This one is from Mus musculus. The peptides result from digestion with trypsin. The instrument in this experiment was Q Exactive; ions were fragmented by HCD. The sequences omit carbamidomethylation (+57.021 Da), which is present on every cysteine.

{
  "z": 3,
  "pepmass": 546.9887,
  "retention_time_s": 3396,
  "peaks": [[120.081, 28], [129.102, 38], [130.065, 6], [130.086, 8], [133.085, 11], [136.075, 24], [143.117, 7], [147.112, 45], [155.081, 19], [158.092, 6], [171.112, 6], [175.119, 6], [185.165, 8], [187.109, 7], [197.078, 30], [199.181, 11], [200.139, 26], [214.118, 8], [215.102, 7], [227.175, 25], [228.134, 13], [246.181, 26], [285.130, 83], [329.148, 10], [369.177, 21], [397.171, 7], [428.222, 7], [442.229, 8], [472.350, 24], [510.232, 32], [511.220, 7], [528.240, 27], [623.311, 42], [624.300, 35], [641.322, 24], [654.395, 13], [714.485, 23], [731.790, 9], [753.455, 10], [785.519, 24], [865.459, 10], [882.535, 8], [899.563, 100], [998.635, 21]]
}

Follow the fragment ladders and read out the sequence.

For precursor m/z 546.9887 and charge 3+: neutral mass 1637.944 Da.

y ladder, read from the C-terminal end, beginning with water plus a proton (19.018):
y1 147.112: +128.094 = K
y2 246.181: +99.069 = V
y4 472.350: +226.169 = perhaps L/I + L/I
y ion 714.485: +242.135 = a gap that could be E + L/I, or K + N
y ion 785.519: +71.034 = A
y ion 899.563: +114.044 = N
y ion 998.635: +99.072 = V
Mass difference, last y ion to MH+: 640.32 = a gap that this step does not resolve

Reading the b ions from the N-terminus, with a proton (1.007) as the start:
b ion 528.240: +527.233 = a gap that this step does not resolve
b ion 641.322: +113.082 = L/I

Partial sequence: [527.233]LVNA[242.135][226.169]VK. Any L could be I.

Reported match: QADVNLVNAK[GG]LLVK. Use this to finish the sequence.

The gap of 527.233 is QADVN, calculated 527.234.
The gap of 242.135 is K[GG], calculated 242.138.
The gap of 226.169 is LL, calculated 226.168.
Peptide mass: 1637.946 Da (calculated).

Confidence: 0.99
Peak labels:
147.112  y1
246.181  y2
472.350  y4
714.485  y5
785.519  y6
899.563  y7
998.635  y8
528.240  b5
641.322  b6
129.102  y1-H2O
130.086  y1-NH3
882.535  y7-NH3
654.395  y11-NH3²⁺
397.171  b4-NH3
510.232  b5-H2O
511.220  b5-NH3
623.311  b6-H2O
624.300  b6-NH3
187.109  internal DV-CO
199.181  internal LL-CO
200.139  internal NL-CO
214.118  internal VN
215.102  internal DV
227.175  internal LL
228.134  internal NL
428.222  internal NAK[GG]
442.229  internal DVNL